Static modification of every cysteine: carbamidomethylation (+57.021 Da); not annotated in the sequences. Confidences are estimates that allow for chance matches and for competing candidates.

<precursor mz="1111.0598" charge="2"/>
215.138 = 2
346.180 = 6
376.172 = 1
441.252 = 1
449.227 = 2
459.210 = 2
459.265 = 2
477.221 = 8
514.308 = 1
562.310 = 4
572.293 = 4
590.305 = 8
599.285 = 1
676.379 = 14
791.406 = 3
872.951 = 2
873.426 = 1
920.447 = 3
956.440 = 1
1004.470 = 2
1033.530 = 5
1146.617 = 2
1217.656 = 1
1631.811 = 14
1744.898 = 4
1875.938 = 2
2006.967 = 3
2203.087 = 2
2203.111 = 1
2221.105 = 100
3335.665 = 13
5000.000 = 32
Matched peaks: 215.138 [b2], 346.180 [b3], 376.172 [LMM internal], 449.227 [a4], 459.210 [b4-H2O], 477.221 [b4], 562.310 [a5], 572.293 [b5-H2O], 590.305 [b5], 599.285 [PADMAL internal], 676.379 [y5], 791.406 [y6], 872.951 [y15++], 873.426 [b8], 920.447 [y7], 1004.470 [b9], 1033.530 [y8], 1146.617 [y9], 1217.656 [y10], 1631.811 [y14], 1744.898 [y15], 1875.938 [y16], 2006.967 [y17], 2221.105 [precursor]
Interpretation: TLMMLPADMALIEDPEFRK (99%)
Calculated mass: 2220.0993 Da
Error: +2.6 ppm
Matched intensity: 78%
Neutral mass: 2220.105 Da
Residues whose order the peaks leave open: T1-L2, P6-D8, P15-K19

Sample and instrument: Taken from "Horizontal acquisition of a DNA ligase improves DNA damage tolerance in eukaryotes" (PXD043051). Sample organism: Adineta vaga. Digest: trypsin. Note that the instrument was timsTOF Pro.